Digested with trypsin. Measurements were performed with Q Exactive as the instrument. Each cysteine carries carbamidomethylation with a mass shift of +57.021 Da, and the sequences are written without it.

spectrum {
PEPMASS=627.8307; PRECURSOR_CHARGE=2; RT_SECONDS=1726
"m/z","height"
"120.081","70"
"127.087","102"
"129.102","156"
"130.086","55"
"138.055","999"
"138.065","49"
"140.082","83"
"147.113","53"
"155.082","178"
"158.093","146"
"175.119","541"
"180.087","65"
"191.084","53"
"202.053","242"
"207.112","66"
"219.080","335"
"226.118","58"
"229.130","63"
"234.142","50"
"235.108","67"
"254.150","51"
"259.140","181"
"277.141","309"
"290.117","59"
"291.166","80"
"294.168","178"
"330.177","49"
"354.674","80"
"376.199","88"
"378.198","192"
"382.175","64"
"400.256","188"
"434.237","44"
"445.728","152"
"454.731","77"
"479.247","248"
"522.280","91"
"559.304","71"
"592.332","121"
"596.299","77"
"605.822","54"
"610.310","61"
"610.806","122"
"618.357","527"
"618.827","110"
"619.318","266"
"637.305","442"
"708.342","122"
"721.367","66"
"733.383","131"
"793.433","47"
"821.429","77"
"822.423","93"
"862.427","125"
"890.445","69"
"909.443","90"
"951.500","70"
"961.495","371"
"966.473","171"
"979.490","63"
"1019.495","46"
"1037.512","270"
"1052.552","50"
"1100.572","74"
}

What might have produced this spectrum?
{"HRVEDALSATR": "99%"}

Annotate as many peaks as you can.
175.119: y1, 434.237: y4, 618.357: y6, 733.383: y7, 862.427: y8, 961.495: y9, 559.304: y10^2+, 294.168: b2, 522.280: b4, 637.305: b5, 708.342: b6, 354.674: b6^2+, 821.429: b7, 454.731: b8^2+, 979.490: b9, 158.093: y1-17, 259.140: y2-17, 330.177: y3-17, 1100.572: y10-17, 277.141: b2-17, 890.445: b8-18, 445.728: b8-18^2+, 793.433: a7, 951.500: a9, 618.827: parent-18^2+, 619.318: parent-17^2+
Looks chimeric with: AM[+15.9949]AGSTEITSGSK, charge 2, m/z 628.30; its peaks: 147.113: y1, 219.080: b2, 290.117: b3, 291.166: y3, 378.198: y4, 479.247: y5, 592.332: y6, 822.423: y8, 966.473: y10, 1037.512: y11